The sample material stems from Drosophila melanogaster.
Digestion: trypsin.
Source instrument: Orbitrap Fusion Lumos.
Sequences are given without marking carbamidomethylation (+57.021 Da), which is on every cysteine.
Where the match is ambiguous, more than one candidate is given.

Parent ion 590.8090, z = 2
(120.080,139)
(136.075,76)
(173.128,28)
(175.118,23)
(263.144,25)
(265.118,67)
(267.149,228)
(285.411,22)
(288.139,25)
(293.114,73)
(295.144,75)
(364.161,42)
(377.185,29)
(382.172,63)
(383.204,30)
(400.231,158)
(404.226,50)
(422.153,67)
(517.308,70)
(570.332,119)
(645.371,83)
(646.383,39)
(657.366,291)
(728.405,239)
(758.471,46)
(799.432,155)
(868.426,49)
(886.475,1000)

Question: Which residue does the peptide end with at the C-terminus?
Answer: Arginine, written R.

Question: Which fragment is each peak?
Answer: 175.118: y(1) +R, 400.231: y(3) +PQ, 570.332: y(5) +GI, 657.366: y(6) +S, 728.405: y(7) +A, 799.432: y(8) +A, 886.475: y(9) +S, 295.144: b(2) +FF, 382.172: b(3) +S, 383.204: y(3)-NH3, 364.161: b(3)-H2O, 267.149: a(2), 120.080: imm F

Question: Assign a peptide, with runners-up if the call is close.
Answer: FFSAASGIPQR
Probability correct: 0.99

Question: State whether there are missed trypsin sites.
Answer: No.

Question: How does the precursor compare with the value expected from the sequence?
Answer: The m/z should be 590.8091 in theory, so the error is -0.2 ppm.